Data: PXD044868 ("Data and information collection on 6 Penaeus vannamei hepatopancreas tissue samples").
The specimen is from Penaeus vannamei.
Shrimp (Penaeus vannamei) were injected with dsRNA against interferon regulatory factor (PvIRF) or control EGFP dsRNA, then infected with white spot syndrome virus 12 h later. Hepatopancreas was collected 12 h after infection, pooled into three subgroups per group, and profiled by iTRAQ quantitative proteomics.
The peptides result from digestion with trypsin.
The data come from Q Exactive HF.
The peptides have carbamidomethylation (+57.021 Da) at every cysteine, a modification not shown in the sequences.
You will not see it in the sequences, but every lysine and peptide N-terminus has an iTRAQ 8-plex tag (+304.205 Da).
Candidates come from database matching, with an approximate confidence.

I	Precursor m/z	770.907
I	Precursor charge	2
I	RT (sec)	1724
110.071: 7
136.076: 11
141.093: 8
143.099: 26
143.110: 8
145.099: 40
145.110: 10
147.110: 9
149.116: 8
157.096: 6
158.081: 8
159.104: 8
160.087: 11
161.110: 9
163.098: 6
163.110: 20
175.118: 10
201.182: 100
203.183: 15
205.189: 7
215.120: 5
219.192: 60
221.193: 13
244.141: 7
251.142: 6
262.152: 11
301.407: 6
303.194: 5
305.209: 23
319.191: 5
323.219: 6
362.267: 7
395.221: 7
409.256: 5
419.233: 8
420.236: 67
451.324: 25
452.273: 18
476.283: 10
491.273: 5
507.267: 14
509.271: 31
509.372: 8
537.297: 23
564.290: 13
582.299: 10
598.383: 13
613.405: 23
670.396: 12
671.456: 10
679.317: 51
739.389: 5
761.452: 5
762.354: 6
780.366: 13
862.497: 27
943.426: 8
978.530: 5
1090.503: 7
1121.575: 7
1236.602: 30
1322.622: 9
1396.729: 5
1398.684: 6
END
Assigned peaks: 598.383 is y2 | 761.452 is y3 | 862.497 is y4 | 1121.575 is y7 | 420.236 is b1 | 507.267 is b2 | 564.290 is b3 | 679.317 is b4 | 780.366 is b5 | 943.426 is b6 | 1090.503 is b7 | 762.354 is b5-H2O | 136.076 is Y immonium | 305.209 is cleaved tag
Candidate: DSGN[+0.9840]TYFK
Confidence: near certain
Formula: C55[13C]14H105N15[15N]2O22; Calculated monoisotopic mass: 1539.8030 Da; Share of listed intensity explained: 27%; Cleavages seen: 7 of 7; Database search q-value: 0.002; From protein: Peptidyl-prolyl cis-trans isomerase D (C7M84_005748, A0A3R7PLG0); Species: Penaeus vannamei; Observed mass: 1539.799 Da; Stretches of unproven order: none